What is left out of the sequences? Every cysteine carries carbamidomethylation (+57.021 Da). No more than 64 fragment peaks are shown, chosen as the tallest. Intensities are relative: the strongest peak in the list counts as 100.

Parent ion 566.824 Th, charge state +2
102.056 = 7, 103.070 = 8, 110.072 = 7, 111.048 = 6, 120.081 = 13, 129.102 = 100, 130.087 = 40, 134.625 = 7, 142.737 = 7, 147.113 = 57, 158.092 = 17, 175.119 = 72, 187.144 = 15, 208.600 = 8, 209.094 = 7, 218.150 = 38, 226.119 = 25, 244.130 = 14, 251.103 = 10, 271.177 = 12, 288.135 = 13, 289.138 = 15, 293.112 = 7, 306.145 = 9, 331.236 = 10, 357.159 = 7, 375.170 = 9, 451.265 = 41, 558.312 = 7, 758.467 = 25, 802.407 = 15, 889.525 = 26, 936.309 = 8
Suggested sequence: DKMKDAIIAK 0.99
Modifications: none
Formula: C49H89N13O15S
Bonds covered: 5 of 9
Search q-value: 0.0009
Protein: Programmed cell death 6-interacting protein (PDCD6IP, Q8WUM4)
Protein's organism: Homo sapiens
Peak assignments: y1-H2O 129.10 | y1 147.11 | y1-NH3 130.09 | y2 218.15 | y8 889.53 | b2-H2O 226.12 | y7 758.47 | b7 802.41 | b2 244.13 | y3 331.24 | b3 375.17 | prec-NH3++ 558.31 | b3-H2O 357.16

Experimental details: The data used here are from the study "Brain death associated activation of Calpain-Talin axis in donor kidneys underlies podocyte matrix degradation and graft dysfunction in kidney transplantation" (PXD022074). Origin (species): Homo sapiens. The peptides come from proteins digested with trypsin. Tandem mass spectra were obtained on Q Exactive HF.